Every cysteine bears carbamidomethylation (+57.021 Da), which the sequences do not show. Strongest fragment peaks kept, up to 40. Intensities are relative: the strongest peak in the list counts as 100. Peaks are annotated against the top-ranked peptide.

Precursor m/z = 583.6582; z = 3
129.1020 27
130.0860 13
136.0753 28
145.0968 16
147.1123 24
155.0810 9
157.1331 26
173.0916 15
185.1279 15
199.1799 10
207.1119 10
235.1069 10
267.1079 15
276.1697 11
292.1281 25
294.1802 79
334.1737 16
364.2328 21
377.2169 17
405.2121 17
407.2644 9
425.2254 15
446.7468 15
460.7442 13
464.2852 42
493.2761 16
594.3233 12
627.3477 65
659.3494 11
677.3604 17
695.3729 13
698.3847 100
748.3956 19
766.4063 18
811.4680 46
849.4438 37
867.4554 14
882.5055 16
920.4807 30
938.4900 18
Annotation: 147.1123 -> y1; 294.1802 -> y2; 407.2644 -> y3; 464.2852 -> y4; 627.3477 -> y5; 698.3847 -> y6; 811.4680 -> y7; 882.5055 -> y8; 364.2328 -> b3; 493.2761 -> b4; 594.3233 -> b5; 695.3729 -> b6; 766.4063 -> b7; 867.4554 -> b8; 938.4900 -> b9; 129.1020 -> y1-18; 130.0860 -> y1-17; 276.1697 -> y2-18; 677.3604 -> b6-18; 748.3956 -> b7-18; 849.4438 -> b8-18; 425.2254 -> b8-18^2; 920.4807 -> b9-18; 460.7442 -> b9-18^2; 199.1799 -> a2; 145.0968 -> int(TA-28); 155.0810 -> int(TA-18); 157.1331 -> int(AL-28); 173.0916 -> int(TA); 185.1279 -> int(AL); 207.1119 -> int(AY-28); 235.1069 -> int(AY); 267.1079 -> int(HE); 292.1281 -> int(AYG); 334.1737 -> int(YGI); 405.2121 -> int(LAYG); 136.0753 -> imm(Y)
Best candidate: LLHETTATALAYGIFK
Assignment confidence: secure, 99%
Modified residues: none
Calculated mass: 1747.9509 Da
Mass error: +1.1 ppm
Share of listed intensity explained: 95%
Bonds covered: 13 of 15
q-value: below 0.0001
Measured neutral mass: 1747.953 Da
Residues the ladder does not order: L1-H3

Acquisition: In terms of species, the sample is from Phaeodactylum tricornutum. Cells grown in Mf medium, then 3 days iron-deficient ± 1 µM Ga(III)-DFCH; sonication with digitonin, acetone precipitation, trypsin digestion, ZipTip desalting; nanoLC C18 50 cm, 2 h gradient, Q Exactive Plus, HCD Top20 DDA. The digesting enzyme was trypsin. Acquired on Q Exactive Plus.